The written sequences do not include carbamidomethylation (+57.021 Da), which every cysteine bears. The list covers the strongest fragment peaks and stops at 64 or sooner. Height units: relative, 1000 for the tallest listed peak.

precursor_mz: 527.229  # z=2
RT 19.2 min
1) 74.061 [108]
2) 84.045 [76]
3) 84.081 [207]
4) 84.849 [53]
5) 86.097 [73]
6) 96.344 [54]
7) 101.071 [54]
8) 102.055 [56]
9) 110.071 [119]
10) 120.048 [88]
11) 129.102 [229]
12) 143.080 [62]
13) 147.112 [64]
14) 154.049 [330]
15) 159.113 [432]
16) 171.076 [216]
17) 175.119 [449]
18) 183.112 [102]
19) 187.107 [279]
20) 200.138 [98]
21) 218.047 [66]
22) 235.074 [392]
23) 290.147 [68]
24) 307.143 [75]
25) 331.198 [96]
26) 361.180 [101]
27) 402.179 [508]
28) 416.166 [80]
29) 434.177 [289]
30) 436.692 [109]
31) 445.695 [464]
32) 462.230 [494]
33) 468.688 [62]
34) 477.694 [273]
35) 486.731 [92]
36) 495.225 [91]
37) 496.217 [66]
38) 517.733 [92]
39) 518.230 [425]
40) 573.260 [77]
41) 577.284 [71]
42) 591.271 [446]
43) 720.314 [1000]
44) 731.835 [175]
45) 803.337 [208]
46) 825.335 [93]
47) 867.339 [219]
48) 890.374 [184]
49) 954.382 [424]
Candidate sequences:
1) VSM[+15.9949]EETADR (prob. 0.99)
Mods: oxidation on M3
Molecular formula: C40H68N12O19S
Calculated monoisotopic mass: 1052.4444 Da
Cleavages seen: 8 of 8
Protein match: E3 ubiquitin-protein ligase RNF213 (RNF213, Q63HN8)
Organism: Homo sapiens
Precursor neutral mass: 1052.443 Da
Order not fixed by the main ion series: none
Peak assignments: 175.119 [y1]; 290.147 [y2]; 361.180 [y3]; 462.230 [y4]; 591.271 [y5]; 720.314 [y6]; 867.339 [y7]; 434.177 [y7++]; 954.382 [y8]; 477.694 [y8++]; 187.107 [b2]; 573.260 [y5-H2O]; 402.179 [y7-CH4SO++]; 445.695 [y8-CH4SO++]; 468.688 [y8-H2O++]; 159.113 [a2]; 495.225 [parent-CH4SO++]; 518.230 [parent-H2O++]; 235.074 [int SM[+15.9949]]; 74.061 [imm. T]; 84.045 [imm. E-H2O]; 102.055 [imm. E]

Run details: Sample: Homo sapiens. Sample conditions: strain: M9-ENL1; material: cell lysate; extract: neutravidin pull-down with biotinylated micheliolide probe. The proteins underwent trypsin digestion. MS2 spectra: HCD, acquired on Q Exactive Plus.